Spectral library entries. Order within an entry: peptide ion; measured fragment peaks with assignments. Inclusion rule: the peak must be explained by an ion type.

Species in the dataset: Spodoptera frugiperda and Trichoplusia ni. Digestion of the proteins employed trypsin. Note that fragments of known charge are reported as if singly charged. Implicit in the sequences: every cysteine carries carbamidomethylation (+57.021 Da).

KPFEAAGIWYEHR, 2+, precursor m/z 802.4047
175.120 | 18 "y1"
226.154 | 33 "b2"
245.129 | 16 "int. PF"
312.179 | 35 "y2"
790.363 | 36 "y5"
960.468 | 91 "y7"
1031.501 | 65 "y8"
1102.542 | 86 "y9"
1231.595 | 64 "y10"
1378.673 | 74 "y11"
1475.700 | 100 "y12"
Probability correct: 0.99

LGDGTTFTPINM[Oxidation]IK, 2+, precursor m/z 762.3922
129.102 | 3 "y1-18"
130.087 | 3 "y1-17"
147.113 | 5 "y1"
171.113 | 8 "b2"
173.056 | 2 "int. GD"
249.124 | 3 "int. TF"
286.140 | 12 "b3"
331.127 | 5 "int. GDGT"
407.231 | 8 "y3"
426.200 | 14 "b5-18"
457.276 | 9 "y4-64"
472.223 | 10 "int. PINM[Oxidation]"
521.278 | 12 "y4"
527.248 | 10 "b6-18"
585.304 | 4 "int. PINM[Oxidation]I"
667.414 | 55 "y6-64"
674.319 | 5 "b7-18"
731.414 | 100 "y6"
768.460 | 23 "y7-64"
832.462 | 47 "y7"
915.536 | 23 "y8-64"
979.533 | 43 "y8"
1016.578 | 32 "y9-64"
1080.584 | 27 "y9"
1523.785 | 9 "precursor"
Probability correct: 0.99

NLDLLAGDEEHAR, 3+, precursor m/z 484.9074
175.120 | 8 "y1"
199.180 | 13 "int. LL-28"
200.140 | 42 "a2"
201.123 | 29 "int. LD-28"
227.176 | 5 "int. LL"
228.133 | 11 "b2"
229.118 | 17 "int. LD"
246.159 | 4 "y2"
342.203 | 7 "int. LDL"
512.258 | 5 "y4"
641.303 | 7 "y5"
813.337 | 34 "y7"
884.389 | 100 "y8"
997.480 | 5 "y9"
Probability correct: 0.99